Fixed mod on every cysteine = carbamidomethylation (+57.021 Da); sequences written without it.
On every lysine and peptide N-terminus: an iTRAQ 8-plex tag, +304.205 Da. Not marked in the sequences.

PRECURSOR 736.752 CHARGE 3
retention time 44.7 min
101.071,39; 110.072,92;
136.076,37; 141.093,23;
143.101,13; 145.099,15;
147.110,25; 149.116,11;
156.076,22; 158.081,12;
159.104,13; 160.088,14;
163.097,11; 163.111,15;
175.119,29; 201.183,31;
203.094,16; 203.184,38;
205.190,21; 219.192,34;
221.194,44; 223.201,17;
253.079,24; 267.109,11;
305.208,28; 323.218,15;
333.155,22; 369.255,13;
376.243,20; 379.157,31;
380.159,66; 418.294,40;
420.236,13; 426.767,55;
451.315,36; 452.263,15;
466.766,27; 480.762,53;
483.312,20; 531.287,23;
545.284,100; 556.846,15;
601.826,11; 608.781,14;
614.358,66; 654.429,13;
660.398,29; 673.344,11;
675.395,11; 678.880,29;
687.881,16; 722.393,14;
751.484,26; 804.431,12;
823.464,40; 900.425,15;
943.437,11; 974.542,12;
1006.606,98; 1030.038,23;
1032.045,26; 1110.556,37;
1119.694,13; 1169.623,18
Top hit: INQYHEIPGTPPVLGLR
Estimated confidence: almost certain, 99%
Could also be: nothing close
Molecular formula: C94[13C]7H162N27[15N]O27 | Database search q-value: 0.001
Fragment assignments: 175.119 (y1); 654.429 (y6); 751.484 (y7); 376.243 (y7 2+); 426.767 (y8 2+); 1006.606 (y10); 1119.694 (y11); 418.294 (b1); 660.398 (b3); 823.464 (b4); 480.762 (b5 2+); 545.284 (b6 2+); 601.826 (b7 2+); 101.071 (imm Q); 110.072 (imm H); 136.076 (imm Y)

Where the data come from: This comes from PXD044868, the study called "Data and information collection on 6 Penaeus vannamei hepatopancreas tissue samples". The sample derives from Penaeus vannamei. Experimental condition: material: hepatopancreas; treatment: white spot syndrome virus infection; time: 12 h post infection. Protein cleavage by trypsin. Instrument of acquisition: Q Exactive HF.